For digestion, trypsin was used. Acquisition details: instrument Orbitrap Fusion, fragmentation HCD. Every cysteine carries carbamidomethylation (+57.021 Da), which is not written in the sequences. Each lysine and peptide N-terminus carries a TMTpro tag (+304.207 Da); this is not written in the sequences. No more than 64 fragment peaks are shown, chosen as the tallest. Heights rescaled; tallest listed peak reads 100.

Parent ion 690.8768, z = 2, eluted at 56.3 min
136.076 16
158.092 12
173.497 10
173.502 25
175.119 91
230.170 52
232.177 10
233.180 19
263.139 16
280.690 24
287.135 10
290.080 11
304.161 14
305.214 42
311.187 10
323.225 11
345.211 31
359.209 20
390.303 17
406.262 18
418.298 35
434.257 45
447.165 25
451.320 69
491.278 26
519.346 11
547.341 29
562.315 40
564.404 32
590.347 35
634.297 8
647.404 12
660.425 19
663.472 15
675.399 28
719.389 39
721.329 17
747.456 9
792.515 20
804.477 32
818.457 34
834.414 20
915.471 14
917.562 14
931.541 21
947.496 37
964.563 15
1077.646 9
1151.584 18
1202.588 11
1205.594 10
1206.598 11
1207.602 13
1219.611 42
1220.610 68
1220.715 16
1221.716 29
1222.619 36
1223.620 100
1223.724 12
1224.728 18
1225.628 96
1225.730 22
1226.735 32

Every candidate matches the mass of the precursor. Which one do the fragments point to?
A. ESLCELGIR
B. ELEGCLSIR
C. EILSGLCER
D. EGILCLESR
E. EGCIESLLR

Answer: C

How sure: almost certain
What each peak is:
mz,ion
175.119,y1
434.257,b1
305.214,tag ion
947.496,y8
804.477,b5
547.341,b2
447.165,y3-NH3
834.414,y7
660.425,b3
406.262,a1
721.329,y6
304.161,y2
917.562,b6
158.092,y1-NH3
519.346,a2
287.135,y2-NH3
747.456,b4
634.297,y5